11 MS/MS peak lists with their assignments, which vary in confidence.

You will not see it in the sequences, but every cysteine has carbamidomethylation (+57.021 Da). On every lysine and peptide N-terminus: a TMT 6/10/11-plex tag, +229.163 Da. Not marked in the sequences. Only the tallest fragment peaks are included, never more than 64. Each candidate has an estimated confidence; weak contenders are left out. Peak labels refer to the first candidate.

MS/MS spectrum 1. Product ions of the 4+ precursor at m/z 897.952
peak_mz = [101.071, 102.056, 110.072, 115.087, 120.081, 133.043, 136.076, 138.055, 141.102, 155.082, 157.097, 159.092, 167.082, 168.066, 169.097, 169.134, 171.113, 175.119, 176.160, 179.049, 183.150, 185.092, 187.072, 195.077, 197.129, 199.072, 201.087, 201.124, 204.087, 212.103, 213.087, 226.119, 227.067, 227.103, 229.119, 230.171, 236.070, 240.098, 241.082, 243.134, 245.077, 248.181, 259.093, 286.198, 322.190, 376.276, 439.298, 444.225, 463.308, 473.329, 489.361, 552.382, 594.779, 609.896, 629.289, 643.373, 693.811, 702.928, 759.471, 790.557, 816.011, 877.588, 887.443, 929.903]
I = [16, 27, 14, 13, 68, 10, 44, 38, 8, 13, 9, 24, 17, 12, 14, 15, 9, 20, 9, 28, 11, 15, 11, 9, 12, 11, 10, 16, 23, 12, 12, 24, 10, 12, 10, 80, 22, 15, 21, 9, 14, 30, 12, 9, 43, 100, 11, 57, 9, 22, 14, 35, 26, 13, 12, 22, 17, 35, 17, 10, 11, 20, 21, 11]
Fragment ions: 376.276 -> y1 +K; 790.557 -> y3 +GK; 877.588 -> y4 +S; 439.298 -> y4++; 552.382 -> y6++ +LL; 609.896 -> y7++ +D; 702.928 -> y9++ +GE; 759.471 -> y10++ +L; 816.011 -> y11++ +L; 643.373 -> b4; 322.190 -> b4++; 887.443 -> b6 +ED; 444.225 -> b6++; 594.779 -> b8++ +WD; 629.289 -> b9-H3PO4++; 693.811 -> b10-H3PO4++; 929.903 -> b14-H3PO4++; 102.056 -> imm. E; 159.092 -> imm. W; 230.171 -> whole tag
Hits: {"RAADEDWDS[Phospho]ELEDDLLGEDLLSGKK via the M+2 peak": 0.99}
Modifications: phosphorylation on S9
Formula: C143[13C]12H248N34[15N]3O57P
Cleavages seen: 11 of 24
Source protein: RNA-binding protein 33 (RBM33, Q96EV2)
Order not fixed by the main ion series: R1-D4, E5-D6, W7-D8, S9-D14, G17-E18, G23-K24

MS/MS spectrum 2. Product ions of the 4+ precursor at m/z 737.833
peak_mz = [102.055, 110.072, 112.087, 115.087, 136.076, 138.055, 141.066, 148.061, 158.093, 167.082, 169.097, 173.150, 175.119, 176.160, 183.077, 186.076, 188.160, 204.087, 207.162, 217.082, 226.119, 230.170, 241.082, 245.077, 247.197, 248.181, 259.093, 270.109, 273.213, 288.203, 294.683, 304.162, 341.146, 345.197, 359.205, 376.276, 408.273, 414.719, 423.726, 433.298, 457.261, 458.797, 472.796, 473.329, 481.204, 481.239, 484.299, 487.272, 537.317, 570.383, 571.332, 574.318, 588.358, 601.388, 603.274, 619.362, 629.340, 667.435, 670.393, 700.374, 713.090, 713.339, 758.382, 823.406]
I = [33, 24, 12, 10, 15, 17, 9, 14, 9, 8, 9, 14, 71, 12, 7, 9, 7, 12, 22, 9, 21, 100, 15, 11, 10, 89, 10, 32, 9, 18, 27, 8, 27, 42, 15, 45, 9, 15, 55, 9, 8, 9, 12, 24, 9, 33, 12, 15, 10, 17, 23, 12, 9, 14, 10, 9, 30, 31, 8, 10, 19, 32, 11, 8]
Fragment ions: 175.119 -> y1 +R; 288.203 -> y2 +L; 588.358 -> y5 +SGR; 294.683 -> y5++; 359.205 -> y6++ +E; 423.726 -> y7++ +E; 481.239 -> y8++ +D; 603.274 -> y10++ +ED; 345.197 -> b1 +D; 408.273 -> b3++ +IK; 472.796 -> b4++ +E; 537.317 -> b5++ +E; 158.093 -> y1-NH3; 484.299 -> y4-NH3; 571.332 -> y5-NH3; 700.374 -> y6-NH3; 414.719 -> y7-H2O++; 629.340 -> b7-H3PO4++; 758.382 -> b9-H3PO4++; 713.090 -> prec-H3PO4++++; 102.055 -> imm. E; 112.087 -> imm. R-NH3; 230.170 -> whole tag; 713.339 -> prec-H3PO4++++ M+1
Hits: {"DIKEES[Phospho]DEEEEDDEESGRLR via the M+1 peak": 0.99}
Modifications: phosphorylation on S6
Formula: C110[13C]8H190N29[15N]2O54P
Cleavages seen: 11 of 19
Source protein: RNA-binding protein 33 (RBM33, Q96EV2)
Order not fixed by the main ion series: I2-K3, S6-E10, E11-D12, S16-R18

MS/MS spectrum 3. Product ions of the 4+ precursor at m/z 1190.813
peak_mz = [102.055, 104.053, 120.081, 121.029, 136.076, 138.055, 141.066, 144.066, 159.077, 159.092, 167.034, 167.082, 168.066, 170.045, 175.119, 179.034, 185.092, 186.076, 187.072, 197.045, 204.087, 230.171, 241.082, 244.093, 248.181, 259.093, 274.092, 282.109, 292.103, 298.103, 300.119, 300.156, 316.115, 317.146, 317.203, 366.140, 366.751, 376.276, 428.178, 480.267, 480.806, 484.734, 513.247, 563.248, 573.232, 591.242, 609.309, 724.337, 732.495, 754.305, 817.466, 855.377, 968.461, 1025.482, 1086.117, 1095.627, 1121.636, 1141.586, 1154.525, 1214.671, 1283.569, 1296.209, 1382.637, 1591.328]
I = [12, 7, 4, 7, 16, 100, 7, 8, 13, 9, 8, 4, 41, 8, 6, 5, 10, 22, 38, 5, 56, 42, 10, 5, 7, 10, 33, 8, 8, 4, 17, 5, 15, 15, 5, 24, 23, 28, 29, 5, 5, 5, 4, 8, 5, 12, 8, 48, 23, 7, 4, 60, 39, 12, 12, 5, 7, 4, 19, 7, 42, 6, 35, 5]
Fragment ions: no ion series assigned
Hits: unidentified

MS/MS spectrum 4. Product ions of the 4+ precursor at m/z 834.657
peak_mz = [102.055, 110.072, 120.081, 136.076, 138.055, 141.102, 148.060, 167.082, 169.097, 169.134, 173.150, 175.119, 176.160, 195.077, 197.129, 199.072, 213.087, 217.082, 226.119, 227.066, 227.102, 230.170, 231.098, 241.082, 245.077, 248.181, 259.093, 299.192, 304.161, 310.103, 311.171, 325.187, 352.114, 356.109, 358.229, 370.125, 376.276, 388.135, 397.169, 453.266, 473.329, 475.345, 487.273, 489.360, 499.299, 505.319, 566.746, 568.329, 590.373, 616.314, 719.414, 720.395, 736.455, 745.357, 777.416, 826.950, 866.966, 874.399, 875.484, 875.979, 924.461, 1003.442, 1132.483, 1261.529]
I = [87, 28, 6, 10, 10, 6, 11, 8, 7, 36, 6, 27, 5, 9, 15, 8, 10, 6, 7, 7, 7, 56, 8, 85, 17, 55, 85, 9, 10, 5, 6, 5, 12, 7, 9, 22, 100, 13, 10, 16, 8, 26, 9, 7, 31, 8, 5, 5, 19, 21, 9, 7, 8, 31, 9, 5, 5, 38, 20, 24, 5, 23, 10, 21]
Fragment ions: 175.119 -> y1 +R; 499.299 -> y4 +PQV; 924.461 -> y14++; 358.229 -> b1 +Q; 487.273 -> b2 +E; 616.314 -> b3 +E; 745.357 -> b4 +E; 874.399 -> b5 +E; 1003.442 -> b6 +E; 1132.483 -> b7 +E; 1261.529 -> b8 +E; 720.395 -> y11-H3PO4++; 777.416 -> y12-H3PO4++; 826.950 -> y13-H3PO4++; 875.484 -> y14-H3PO4++; 311.171 -> internal PVN; 325.187 -> internal PQV; 370.125 -> internal EEE-H2O; 388.135 -> internal EEE; 453.266 -> internal ELLP; 102.055 -> imm. E; 230.170 -> whole tag; 875.979 -> y14-H3PO4++ M+1
Hits: {"QEEEEEEELLPVNGS[Phospho]QEEAKPQVR via the M+1 peak": 0.99}
Modifications: phosphorylation on S15
Formula: C132[13C]8H227N34[15N]2O55P
Cleavages seen: 11 of 23
Source protein: Podocalyxin-like protein 2 (PODXL2, Q9NZ53)
Order not fixed by the main ion series: P11-K20, P21-V23

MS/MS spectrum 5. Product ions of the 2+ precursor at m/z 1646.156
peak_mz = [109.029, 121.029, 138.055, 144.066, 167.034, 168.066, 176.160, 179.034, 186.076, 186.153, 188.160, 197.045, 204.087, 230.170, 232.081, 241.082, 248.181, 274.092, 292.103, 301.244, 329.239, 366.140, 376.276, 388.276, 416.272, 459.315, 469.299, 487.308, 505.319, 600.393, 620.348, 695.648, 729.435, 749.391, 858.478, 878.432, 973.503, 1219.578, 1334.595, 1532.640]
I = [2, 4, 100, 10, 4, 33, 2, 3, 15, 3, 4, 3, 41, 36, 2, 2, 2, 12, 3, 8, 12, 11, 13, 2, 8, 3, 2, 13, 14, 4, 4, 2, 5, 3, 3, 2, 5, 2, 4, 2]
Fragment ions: 376.276 -> y1 +K; 505.319 -> y2 +E; 620.348 -> y3 +D; 749.391 -> y4 +E; 878.432 -> y5 +E; 329.239 -> b1 +V; 416.272 -> b2 +S; 487.308 -> b3 +A; 600.393 -> b4 +L; 729.435 -> b5 +E; 858.478 -> b6 +E; 973.503 -> b7 +D; 1219.578 -> b9 +MD; 1334.595 -> b10 +D; 469.299 -> b3-H2O; 301.244 -> a1; 388.276 -> a2; 459.315 -> a3; 230.170 -> whole tag
Hits: {"VSALEEDMDDVES[Phospho]S[Phospho]EEEEEEDEK via the M+1 peak": 0.99}
Modifications: phosphorylation on S13 and phosphorylation on S14
Formula: C121[13C]8H204N26[15N]2O65P2S
Cleavages seen: 14 of 22
Source protein: Pre-mRNA-splicing factor 38A (PRPF38A, Q8NAV1)
Order not fixed by the main ion series: M8-D9, V11-E18

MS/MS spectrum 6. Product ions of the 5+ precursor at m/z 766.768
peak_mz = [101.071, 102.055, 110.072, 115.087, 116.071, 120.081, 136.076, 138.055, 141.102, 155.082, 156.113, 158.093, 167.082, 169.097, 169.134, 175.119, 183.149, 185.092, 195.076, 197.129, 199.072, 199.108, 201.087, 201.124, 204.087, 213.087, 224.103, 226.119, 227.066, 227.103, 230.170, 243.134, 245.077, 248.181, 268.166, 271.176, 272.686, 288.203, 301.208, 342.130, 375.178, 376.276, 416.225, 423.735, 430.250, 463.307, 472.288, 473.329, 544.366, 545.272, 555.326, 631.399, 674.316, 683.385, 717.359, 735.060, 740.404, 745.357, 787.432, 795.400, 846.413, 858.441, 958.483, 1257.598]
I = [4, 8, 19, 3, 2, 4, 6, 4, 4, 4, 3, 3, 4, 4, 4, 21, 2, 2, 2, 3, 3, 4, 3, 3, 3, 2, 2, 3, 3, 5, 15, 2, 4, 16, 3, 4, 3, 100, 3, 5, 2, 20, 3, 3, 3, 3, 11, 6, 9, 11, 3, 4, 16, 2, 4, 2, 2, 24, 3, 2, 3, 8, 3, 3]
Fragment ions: no ion series assigned
Hits: not identified

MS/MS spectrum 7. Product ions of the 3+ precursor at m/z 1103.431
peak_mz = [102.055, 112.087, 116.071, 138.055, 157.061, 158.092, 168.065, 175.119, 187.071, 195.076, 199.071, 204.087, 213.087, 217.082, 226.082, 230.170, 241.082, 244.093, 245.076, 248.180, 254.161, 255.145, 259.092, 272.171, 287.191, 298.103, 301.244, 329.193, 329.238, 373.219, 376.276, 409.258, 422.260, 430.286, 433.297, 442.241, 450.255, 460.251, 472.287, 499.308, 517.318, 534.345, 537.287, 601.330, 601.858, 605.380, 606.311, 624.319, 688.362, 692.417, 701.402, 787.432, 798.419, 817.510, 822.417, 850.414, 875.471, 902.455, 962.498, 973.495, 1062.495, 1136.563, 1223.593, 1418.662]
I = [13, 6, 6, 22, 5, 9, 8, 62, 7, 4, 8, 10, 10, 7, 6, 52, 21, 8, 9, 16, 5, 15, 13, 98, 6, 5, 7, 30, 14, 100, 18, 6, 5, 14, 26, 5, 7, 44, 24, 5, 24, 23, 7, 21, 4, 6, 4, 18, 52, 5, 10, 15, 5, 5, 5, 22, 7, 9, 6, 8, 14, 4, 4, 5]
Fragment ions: no ion series assigned
Hits: not identified

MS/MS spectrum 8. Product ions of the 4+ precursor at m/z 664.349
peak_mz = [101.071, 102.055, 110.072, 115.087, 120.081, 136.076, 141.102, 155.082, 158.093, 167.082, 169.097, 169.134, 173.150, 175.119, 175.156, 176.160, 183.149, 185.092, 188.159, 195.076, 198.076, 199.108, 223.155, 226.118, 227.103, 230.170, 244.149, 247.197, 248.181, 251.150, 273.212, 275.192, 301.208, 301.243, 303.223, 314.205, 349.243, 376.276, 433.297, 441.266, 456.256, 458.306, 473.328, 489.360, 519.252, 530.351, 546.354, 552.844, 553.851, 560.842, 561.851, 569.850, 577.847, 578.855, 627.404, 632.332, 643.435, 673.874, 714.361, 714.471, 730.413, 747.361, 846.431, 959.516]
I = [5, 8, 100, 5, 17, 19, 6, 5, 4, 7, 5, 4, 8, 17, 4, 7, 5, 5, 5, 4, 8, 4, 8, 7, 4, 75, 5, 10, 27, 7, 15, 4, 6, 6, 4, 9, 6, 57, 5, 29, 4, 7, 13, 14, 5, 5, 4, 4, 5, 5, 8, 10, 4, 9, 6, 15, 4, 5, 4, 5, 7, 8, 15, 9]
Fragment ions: no ion series assigned
Hits: unidentified

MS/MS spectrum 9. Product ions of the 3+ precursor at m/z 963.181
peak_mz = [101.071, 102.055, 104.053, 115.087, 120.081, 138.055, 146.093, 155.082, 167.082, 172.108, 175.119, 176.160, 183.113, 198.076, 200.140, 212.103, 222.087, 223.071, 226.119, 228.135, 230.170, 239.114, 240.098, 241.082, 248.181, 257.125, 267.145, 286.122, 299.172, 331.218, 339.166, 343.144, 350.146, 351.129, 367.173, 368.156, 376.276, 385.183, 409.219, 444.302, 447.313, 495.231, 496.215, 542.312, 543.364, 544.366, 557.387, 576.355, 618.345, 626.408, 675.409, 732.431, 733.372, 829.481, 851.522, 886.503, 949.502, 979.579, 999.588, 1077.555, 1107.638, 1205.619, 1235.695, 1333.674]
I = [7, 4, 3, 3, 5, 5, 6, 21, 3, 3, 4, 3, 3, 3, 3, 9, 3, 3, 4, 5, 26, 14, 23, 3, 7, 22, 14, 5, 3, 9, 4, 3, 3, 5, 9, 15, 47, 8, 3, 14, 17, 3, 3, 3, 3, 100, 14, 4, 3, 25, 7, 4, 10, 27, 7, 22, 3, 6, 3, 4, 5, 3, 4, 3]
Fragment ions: 376.276 -> y1 +K; 447.313 -> y2 +A; 544.366 -> y3 +P; 675.409 -> y4 +M; 732.431 -> y5 +G; 829.481 -> y6 +P; 886.503 -> y7 +G; 999.588 -> y8 +L; 331.218 -> b1 +T; 444.302 -> b2 +L; 557.387 -> b3 +L; 949.502 -> b6 +S[Phospho]PQ; 1077.555 -> b7 +Q; 1205.619 -> b8 +Q; 1333.674 -> b9 +Q; 626.408 -> b4-H3PO4; 851.522 -> b6-H3PO4; 979.579 -> b7-H3PO4; 1107.638 -> b8-H3PO4; 1235.695 -> b9-H3PO4; 155.082 -> internal GP; 200.140 -> internal QV-CO; 212.103 -> internal GPG; 226.119 -> internal PQ; 228.135 -> internal QV; 257.125 -> internal QQ; 286.122 -> internal PGM; 299.172 -> internal QVA; 343.144 -> internal GPGM; 385.183 -> internal QQQ; 101.071 -> imm. Q; 104.053 -> imm. M; 230.170 -> whole tag
Hits: {"TLLS[Phospho]PQQQQQQQVALGPGMPAK via the M+1 peak": 0.98}
Modifications: phosphorylation on S4
Formula: C117[13C]8H211N32[15N]2O39PS
Cleavages seen: 15 of 21
Source protein: Histone-lysine N-methyltransferase 2D (KMT2D, O14686)
Order not fixed by the main ion series: S4-Q6, Q10-A14

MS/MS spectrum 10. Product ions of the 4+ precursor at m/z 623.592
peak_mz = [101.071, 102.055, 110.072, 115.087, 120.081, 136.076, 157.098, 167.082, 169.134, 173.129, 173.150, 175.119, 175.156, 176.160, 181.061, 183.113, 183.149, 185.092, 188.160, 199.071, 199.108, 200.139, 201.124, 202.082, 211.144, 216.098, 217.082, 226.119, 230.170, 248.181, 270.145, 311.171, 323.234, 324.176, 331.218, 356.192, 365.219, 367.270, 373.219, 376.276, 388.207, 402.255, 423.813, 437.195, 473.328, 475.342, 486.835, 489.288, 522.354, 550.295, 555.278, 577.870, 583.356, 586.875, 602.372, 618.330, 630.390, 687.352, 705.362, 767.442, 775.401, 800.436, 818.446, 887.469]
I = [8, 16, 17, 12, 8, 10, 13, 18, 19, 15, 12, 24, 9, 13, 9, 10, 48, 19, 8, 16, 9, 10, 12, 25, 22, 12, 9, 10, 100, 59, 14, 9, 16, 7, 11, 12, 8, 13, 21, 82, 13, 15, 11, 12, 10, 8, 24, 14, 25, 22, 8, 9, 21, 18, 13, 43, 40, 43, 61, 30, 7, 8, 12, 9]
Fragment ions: no ion series assigned
Hits: no confident match

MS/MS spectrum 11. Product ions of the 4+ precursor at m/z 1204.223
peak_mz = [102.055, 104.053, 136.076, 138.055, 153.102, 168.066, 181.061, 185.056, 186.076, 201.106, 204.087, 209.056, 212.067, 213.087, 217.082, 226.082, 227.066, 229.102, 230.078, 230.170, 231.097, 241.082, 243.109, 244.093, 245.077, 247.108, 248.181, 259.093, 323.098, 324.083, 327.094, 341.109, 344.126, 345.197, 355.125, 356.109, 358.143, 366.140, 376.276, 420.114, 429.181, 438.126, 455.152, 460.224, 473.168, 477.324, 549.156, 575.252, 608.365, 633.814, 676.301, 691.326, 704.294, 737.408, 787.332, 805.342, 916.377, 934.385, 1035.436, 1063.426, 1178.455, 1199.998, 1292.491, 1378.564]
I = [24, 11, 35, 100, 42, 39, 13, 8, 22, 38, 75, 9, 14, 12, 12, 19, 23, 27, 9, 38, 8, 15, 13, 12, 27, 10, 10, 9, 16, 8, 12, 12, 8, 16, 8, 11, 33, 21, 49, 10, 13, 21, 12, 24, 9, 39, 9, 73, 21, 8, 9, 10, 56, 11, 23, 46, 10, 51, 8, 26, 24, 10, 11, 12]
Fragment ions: 376.276 -> y1 +K; 477.324 -> y2 +T; 608.365 -> y3 +M; 737.408 -> y4 +E; 633.814 -> y8++; 691.326 -> y9++ +D; 1035.436 -> y15++; 1199.998 -> y18++ +AEE; 1378.564 -> y21++ +PME; 345.197 -> b1 +D; 460.224 -> b2 +D; 575.252 -> b3 +D; 704.294 -> b4 +E; 805.342 -> b5 +T; 934.385 -> b6 +E; 1063.426 -> b7 +E; 1178.455 -> b8 +D; 1292.491 -> b9 +N; 787.332 -> b5-H2O; 916.377 -> b6-H2O; 676.301 -> a4; 201.106 -> internal PM-CO; 213.087 -> internal DP; 217.082 -> internal DE-CO; 227.066 -> internal DE-H2O; 229.102 -> internal PM; 230.078 -> internal DN; 231.097 -> internal ET; 241.082 -> internal EE-H2O; 243.109 -> internal NQ; 244.093 -> internal QD; 245.077 -> internal DE; 259.093 -> internal EE; 344.126 -> internal DNN; 358.143 -> internal PME; 429.181 -> internal PMEA; 473.168 -> internal EDNN; 102.055 -> imm. E; 104.053 -> imm. M; 136.076 -> imm. Y; 230.170 -> whole tag
Hits: {"DDDETEEDNNQDEYDPMEAEEAEDEEDDRDEEEMTK via the M+2 peak": 0.70, "DDDETEEDNN[Deamidated]QDEYDPMEAEEAEDEEDDRDEEEMTK via the M+1 peak": 0.15, "DDDETEEDNNQ[Deamidated]DEYDPMEAEEAEDEEDDRDEEEMTK via the M+1 peak": 0.05}
Either deamidation, or the instrument picked a heavier isotope.
Source protein: Cell division cycle and apoptosis regulator protein 1 (CCAR1, Q8IX12)

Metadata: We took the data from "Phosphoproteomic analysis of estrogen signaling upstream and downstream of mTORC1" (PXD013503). organism=Homo sapiens. The study examines how estrogen signaling in breast cancer cells acts upstream and downstream of mTORC1 by comparing phosphoproteomes of cells treated with estrogen alone or with estrogen plus the mTOR inhibitor rapamycin. The samples were TMT-labelled and pooled, and each run holds all conditions mixed. The mass spectrometer was Q Exactive.